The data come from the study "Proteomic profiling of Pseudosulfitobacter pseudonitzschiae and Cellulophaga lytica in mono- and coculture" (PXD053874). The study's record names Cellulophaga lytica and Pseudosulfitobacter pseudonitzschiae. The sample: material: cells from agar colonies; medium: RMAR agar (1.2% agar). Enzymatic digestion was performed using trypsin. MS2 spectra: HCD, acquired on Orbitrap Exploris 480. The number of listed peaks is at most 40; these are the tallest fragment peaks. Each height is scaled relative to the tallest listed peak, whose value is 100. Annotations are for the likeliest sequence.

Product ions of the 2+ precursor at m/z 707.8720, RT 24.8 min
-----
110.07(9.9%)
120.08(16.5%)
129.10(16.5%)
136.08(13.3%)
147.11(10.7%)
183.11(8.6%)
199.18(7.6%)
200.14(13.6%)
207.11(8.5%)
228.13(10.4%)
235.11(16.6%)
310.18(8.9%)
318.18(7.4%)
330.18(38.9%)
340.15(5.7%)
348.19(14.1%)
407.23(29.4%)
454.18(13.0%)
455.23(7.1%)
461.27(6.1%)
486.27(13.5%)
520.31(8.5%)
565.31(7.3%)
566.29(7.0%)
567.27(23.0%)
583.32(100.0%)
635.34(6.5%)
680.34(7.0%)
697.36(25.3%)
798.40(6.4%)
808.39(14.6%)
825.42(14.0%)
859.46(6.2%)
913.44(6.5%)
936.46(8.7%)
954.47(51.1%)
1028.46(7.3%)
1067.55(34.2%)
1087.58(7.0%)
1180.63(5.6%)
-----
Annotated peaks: y1 +K (147.11), y3 +GN (318.18), y5 +PA (486.27), y6 +P (583.32), y7 +N (697.36), y8 +Q (825.42), y9 +E (954.47), y10 +I (1067.55), y11 +I (1180.63), b2 +FS (235.11), b3 +I (348.19), b4 +I (461.27), y1-18 (129.10), y6-17 (566.29), y7-17 (680.34), y8-17 (808.39), y9-18 (936.46), b3-18 (330.18), a2 (207.11), Imm-F (120.08)
Putative IDs: {"FSIIEQNPPAGNK": "firm"}
Elemental formula: C63H99N17O20
Monoisotopic mass: 1413.7252 Da
Mass error: +3.0 ppm
Bond coverage: 9 of 12
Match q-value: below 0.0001
Protein: PASTA domain containing protein (Celly_0564, F0RAK6)
Taxon: Cellulophaga lytica
Probably co-isolated: AMHNLPSNNDDDYDLPYK [z=3] - y2 (310.18), b3 (340.15), y3 (407.23), b4 (454.18), y4 (520.31), b5 (567.27), y5 (635.34), y6 (798.40), y8 (1028.46)